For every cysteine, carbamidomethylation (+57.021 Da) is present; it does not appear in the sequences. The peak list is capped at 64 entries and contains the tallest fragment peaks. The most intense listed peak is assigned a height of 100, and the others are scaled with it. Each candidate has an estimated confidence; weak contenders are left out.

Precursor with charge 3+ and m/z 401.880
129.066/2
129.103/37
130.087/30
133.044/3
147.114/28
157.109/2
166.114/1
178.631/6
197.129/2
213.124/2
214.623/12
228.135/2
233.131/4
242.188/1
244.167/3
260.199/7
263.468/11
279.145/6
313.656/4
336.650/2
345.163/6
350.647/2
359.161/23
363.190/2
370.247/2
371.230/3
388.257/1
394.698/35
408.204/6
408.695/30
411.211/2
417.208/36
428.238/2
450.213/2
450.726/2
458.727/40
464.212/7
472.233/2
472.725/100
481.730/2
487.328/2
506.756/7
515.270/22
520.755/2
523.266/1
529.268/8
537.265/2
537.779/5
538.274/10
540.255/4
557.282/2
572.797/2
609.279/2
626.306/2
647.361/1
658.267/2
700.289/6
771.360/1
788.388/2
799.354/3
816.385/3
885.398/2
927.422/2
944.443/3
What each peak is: 147.114 -> y1 | 260.199 -> y2 | 388.257 -> y3 | 487.328 -> y4 | 244.167 -> y4²⁺ | 647.361 -> y5 | 157.109 -> b2²⁺ | 428.238 -> b3 | 214.623 -> b3²⁺ | 557.282 -> b4 | 279.145 -> b4²⁺ | 359.161 -> b5²⁺ | 816.385 -> b6 | 408.695 -> b6²⁺ | 944.443 -> b7 | 472.725 -> b7²⁺ | 529.268 -> b8²⁺ | 129.103 -> y1-H2O | 130.087 -> y1-NH3 | 242.188 -> y2-H2O | 370.247 -> y3-H2O | 371.230 -> y3-NH3 | 515.270 -> y8-H2O²⁺ | 411.211 -> b3-NH3 | 540.255 -> b4-NH3 | 700.289 -> b5-NH3 | 350.647 -> b5-NH3²⁺ | 799.354 -> b6-NH3 | 927.422 -> b7-NH3 | 464.212 -> b7-NH3²⁺ | 520.755 -> b8-NH3²⁺ | 788.388 -> a6 | 228.135 -> internal-VQ | 133.044 -> Imm-C(cam)
Best candidate: RRDECVQLK - 99%
Elemental formula: C48H86N18O16S | Matched intensity: 64% | Bonds covered: 7 of 8 | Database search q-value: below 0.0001 | Source protein: Unconventional myosin-Va isoform X1 (LOC113499869, A0A7E5W6V9) | Location: 1246-1254 | Protein's organism: Trichoplusia ni | Precursor neutral mass: 1202.618 Da

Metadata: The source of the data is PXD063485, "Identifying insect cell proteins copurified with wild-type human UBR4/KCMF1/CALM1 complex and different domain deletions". The sample was taken from Trichoplusia ni. Digested with trypsin. Setup: Orbitrap Exploris 480, HCD.